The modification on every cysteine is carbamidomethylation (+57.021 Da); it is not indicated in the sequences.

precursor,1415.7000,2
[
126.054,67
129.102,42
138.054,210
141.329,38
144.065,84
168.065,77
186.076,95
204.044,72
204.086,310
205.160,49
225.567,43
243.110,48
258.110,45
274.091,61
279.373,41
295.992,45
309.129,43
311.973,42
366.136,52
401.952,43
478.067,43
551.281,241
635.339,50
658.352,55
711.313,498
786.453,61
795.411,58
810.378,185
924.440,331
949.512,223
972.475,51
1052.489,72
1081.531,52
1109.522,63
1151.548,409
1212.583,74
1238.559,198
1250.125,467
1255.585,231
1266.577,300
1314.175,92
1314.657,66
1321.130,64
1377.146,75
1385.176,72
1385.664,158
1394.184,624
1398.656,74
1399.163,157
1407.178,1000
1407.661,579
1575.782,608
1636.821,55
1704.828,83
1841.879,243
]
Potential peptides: {"(+43.01)-CKPVNTFVHEPLVDVQNVCFQEK": "90%"}
Elemental formula: C124H192N34O38S2
Calculated mass: 2829.3578 Da
Precursor mass error: +9.8 ppm
Bonds covered: 12 of 22
Organism: Homo sapiens
Order not fixed by the main ion series: P3-V8, P11-V13, F20-K23
Assigned peaks:
- 551.281: y4
- 711.313: y5
- 810.378: y6
- 924.440: y7
- 1052.489: y8
- 1151.548: y9
- 1266.577: y10
- 1575.782: y13
- 1704.828: y14
- 1841.879: y15
- 1250.125: y21^2
- 1314.175: y22^2
- 204.044: b1
- 1255.585: b10
- 129.102: y1-H2O
- 972.475: b8-NH3
- 1109.522: b9-NH3
- 1238.559: b10-NH3
- 1407.178: prec-NH3^2
- 243.110: internal QN
- 258.110: internal QE
- 658.352: internal PVNTFV

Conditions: The sample was taken from Homo sapiens. Conditions of this sample: material: urine; clinical group: healthy; extract: protein fraction (ultrafiltration retentate, digested); fraction: fraction 6; method: LC-MS/MS, Q Exactive. The fragmentation method was HCD.